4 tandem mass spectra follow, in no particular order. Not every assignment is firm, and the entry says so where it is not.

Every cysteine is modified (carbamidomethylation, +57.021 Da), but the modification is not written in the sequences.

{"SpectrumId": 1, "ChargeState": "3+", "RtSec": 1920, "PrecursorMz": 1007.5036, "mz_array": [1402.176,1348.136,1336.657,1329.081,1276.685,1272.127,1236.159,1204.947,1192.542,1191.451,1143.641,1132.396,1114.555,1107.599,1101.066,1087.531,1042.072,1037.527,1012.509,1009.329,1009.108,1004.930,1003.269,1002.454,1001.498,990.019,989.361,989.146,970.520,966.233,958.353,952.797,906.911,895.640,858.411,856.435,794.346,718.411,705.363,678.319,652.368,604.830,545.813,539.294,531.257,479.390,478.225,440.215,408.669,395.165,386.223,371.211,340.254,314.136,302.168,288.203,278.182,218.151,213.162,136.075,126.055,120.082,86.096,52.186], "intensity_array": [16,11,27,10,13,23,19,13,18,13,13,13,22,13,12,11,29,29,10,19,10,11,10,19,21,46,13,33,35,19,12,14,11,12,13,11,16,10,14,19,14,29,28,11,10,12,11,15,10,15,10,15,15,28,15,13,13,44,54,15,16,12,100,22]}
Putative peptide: unassigned
Measured neutral mass: 3019.489 Da

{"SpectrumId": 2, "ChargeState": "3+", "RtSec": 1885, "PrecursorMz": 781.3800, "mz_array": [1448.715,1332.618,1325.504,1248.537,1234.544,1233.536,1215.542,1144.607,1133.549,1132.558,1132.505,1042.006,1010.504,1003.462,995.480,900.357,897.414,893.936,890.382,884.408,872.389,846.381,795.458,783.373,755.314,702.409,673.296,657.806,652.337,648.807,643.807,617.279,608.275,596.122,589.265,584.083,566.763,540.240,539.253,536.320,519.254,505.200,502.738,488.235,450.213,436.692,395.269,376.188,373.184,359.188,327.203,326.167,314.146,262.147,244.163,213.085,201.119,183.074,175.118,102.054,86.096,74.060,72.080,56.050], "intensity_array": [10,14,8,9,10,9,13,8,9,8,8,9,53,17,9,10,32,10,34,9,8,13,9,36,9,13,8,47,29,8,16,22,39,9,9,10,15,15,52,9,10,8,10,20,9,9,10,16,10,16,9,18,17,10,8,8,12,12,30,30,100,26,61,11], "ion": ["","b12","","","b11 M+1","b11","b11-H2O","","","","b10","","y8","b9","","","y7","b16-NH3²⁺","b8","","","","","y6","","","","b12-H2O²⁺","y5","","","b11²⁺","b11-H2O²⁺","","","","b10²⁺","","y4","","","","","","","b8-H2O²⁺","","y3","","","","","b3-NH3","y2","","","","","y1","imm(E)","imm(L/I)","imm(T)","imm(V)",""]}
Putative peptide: RSSSEIDDIETVINMLYNSR 0.99
Share of listed intensity explained: 65%
Backbone bonds with an ion: 12 of 19
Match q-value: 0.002
Measured neutral mass: 2341.118 Da
Order not shown by the fragments: R1-D8

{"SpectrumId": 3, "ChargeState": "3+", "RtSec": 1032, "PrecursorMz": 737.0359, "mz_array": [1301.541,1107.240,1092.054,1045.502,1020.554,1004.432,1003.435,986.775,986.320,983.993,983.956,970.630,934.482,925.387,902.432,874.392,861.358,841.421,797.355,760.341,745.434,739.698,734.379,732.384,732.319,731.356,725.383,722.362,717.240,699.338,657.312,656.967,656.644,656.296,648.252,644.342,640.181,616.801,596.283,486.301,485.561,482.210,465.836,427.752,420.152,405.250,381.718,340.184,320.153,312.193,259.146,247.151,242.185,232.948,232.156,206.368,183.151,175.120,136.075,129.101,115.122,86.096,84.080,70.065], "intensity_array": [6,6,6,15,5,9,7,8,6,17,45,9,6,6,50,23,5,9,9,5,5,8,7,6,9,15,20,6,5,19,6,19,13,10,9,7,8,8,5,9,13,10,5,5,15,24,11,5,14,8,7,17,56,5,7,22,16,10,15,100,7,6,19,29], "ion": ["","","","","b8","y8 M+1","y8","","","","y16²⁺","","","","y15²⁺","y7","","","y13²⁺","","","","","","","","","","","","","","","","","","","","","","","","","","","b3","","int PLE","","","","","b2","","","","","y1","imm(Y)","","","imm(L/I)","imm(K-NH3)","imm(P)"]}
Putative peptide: LKYPLEEFGKENQQEEAR isolated at M+1 0.85; else something unlisted 0.15
Share of listed intensity explained: 36%
Backbone bonds with an ion: 7 of 17
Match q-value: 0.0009
Measured neutral mass: 2208.086 Da (M+1 peak)
Order not shown by the fragments: L1-K2, P4-L5, E6-F8, G9-K10, N12-A17

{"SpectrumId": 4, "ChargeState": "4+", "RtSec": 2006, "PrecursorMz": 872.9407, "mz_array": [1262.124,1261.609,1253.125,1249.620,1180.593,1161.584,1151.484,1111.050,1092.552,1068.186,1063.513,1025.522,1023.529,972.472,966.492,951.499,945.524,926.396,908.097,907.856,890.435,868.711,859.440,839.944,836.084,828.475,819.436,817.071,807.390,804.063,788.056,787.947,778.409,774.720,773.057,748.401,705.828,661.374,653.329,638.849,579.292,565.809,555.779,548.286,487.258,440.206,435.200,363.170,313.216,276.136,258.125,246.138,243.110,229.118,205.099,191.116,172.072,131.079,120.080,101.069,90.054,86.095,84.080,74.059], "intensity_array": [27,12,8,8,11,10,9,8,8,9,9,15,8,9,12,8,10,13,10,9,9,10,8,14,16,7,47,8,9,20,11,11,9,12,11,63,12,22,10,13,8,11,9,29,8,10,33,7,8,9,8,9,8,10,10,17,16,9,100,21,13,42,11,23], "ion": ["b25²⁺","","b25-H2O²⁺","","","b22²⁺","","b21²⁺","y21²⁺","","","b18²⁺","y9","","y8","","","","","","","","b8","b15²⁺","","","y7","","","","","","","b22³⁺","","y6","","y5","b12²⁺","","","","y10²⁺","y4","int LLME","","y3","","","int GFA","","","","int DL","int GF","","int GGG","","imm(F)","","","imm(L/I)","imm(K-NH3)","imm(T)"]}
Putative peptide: KLADLCTGLQ[Deamidated]GFLIFHSFGGGTGSGFASLLMER 0.65; else KLADLCTGLQGFLIFHSFGGGTGSGFASLLMER isolated at M+1 0.10; else something unlisted 0.25
Measured neutral mass: 3487.734 Da

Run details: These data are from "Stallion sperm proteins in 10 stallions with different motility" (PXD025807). Sample source (organism): Equus caballus. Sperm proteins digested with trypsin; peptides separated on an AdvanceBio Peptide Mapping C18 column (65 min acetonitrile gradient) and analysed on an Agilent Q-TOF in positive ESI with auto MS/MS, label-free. The protease here was trypsin. Acquired with CID fragmentation.